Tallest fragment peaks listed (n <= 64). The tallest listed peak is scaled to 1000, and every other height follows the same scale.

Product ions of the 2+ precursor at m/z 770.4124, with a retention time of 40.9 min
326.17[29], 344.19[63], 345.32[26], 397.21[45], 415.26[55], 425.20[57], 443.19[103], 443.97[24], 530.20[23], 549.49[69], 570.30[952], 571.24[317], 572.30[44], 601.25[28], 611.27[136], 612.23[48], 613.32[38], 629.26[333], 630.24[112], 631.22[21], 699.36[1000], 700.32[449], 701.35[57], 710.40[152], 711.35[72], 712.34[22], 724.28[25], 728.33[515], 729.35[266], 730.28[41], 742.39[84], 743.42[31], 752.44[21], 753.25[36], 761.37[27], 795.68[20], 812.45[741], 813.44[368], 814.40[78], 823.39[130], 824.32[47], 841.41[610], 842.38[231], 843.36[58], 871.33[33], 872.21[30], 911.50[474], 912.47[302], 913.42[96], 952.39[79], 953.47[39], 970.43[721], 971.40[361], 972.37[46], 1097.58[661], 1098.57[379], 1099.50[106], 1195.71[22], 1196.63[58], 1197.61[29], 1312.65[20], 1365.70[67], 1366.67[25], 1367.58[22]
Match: EVDVWVIEPQGLR, 0.99
Theoretical neutral mass: 1538.8093 Da
Error: +0.6 ppm
Share of listed intensity explained: 90%
From protein: Inter-alpha-trypsin inhibitor heavy chain H2 (ITIH2, P19823)
Organism: Homo sapiens
Peptide ends: one end was not made by the enzyme
Annotation: 326.17 is b3-H2O; 344.19 is b3; 415.26 is a4; 425.20 is b4-H2O; 443.19 is b4; 570.30 is y5; 571.24 is y5 isotope; 601.25 is a5; 611.27 is b5-H2O; 629.26 is b5; 630.24 is b5 isotope; 699.36 is y6; 700.32 is y6 isotope; 710.40 is b6-H2O; 711.35 is b6-H2O isotope; 728.33 is b6; 729.35 is b6 isotope; 761.37 is parent-H2O++; 812.45 is y7; 813.44 is y7 isotope; 823.39 is b7-H2O; 824.32 is b7-H2O isotope; 841.41 is b7; 842.38 is b7 isotope; 911.50 is y8; 912.47 is y8 isotope; 952.39 is b8-H2O; 953.47 is b8-H2O isotope; 970.43 is b8; 971.40 is b8 isotope; 1097.58 is y9; 1098.57 is y9 isotope; 1195.71 is b10; 1196.63 is y10; 1197.61 is y10 isotope; 1365.70 is b12; 1366.67 is b12 isotope

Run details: The biological source of the sample is Homo sapiens. Sample details: material: blood serum; extract: monomeric IgA1 fraction. The peptides result from digestion with trypsin. Analysis was carried out on LTQ Orbitrap Velos. Fragment m/z values are accurate only to about 0.5.